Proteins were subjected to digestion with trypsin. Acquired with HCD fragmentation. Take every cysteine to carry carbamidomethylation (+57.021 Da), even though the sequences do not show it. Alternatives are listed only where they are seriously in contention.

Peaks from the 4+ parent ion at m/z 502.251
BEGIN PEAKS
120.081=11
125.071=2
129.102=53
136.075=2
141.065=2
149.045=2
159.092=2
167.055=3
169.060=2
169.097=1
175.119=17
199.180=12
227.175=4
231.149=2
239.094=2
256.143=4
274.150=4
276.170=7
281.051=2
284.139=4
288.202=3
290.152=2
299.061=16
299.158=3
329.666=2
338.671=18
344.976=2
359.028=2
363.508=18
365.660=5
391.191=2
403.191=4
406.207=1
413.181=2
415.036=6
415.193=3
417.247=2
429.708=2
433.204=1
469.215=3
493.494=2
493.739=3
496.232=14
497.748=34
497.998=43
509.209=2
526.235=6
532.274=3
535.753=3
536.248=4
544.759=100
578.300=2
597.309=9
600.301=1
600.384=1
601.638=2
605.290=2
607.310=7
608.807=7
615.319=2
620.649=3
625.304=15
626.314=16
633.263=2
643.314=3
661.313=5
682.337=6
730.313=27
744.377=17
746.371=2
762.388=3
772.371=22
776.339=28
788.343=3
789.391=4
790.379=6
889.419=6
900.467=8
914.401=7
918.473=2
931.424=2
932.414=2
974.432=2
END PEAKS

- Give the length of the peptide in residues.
  17 residues long.

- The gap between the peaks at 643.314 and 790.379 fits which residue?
  Spacing 147.065 -> phenylalanine (F), residue mass 147.068.

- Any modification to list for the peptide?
  No, none to report.

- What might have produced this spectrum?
  #1 EGSGRGVFKPWEERTDR (very strong)

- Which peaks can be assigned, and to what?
  immonium F (120.08), immonium W (159.09), b2-H2O (169.06), y1 (175.12), internal-PW-CO (256.14), y4++ (274.15), internal-FK (276.17), internal-PW (284.14), y5-H2O++ (329.67), y5++ (338.67), y8+++ (363.51), y3 (391.19), y6++ (403.19), y9+++ (406.21), internal-PWE (413.18), internal-EER (415.19), b5-H2O (469.22), y7++ (496.23), precursor-H2O++++ (497.75), precursor-NH3++++ (498.00), b6-H2O (526.24), y8-H2O++ (535.75), y8-NH3++ (536.25), y8++ (544.76), y14+++ (578.30), y15+++ (607.31), y9++ (608.81), a7 (615.32), b7-H2O (625.30), y16+++ (626.31), b7 (643.31), y10++ (682.34), a8 (762.39), b8-H2O (772.37), b8 (790.38), b9-H2O (900.47), b9 (918.47), y7-NH3 (974.43)

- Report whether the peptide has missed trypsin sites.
  The count is 2, after R5 and R14.